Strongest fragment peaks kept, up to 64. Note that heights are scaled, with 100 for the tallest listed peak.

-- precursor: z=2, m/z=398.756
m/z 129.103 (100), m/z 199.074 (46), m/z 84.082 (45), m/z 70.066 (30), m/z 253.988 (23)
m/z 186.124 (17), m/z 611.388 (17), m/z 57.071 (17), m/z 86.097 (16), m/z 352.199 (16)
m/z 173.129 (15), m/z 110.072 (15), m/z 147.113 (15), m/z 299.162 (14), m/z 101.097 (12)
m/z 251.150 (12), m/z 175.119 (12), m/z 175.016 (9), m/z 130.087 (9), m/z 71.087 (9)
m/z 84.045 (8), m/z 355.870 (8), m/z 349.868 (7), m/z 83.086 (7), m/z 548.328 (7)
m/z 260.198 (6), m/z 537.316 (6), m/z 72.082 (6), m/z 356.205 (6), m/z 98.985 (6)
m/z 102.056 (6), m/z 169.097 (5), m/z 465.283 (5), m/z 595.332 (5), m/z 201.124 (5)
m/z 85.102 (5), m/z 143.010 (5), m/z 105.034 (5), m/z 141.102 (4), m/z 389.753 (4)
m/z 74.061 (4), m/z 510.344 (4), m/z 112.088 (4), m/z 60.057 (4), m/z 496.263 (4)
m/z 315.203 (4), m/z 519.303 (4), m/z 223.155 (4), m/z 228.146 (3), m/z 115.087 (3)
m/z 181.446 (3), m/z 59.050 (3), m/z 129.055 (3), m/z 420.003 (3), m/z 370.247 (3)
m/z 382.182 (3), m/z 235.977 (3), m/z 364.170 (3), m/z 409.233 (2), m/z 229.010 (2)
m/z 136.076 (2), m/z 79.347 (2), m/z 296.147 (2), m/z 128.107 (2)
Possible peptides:
* GKTLHIK: 70%
What each peak is: 129.103 y1-18, 84.082 K-17 immonium, 186.124 b2, 611.388 y5, 86.097 L/I immonium, 110.072 H immonium, 147.113 y1, 130.087 y1-17, 260.198 y2, 537.316 b5, 169.097 b2-17, 389.753 precursor-18(2+), 74.061 T immonium, 510.344 y4, 519.303 b5-18, 370.247 y6(2+)

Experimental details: The study covers Homo sapiens and Mus musculus. Protein digestion was performed with trypsin. The measurements were made on Q Exactive.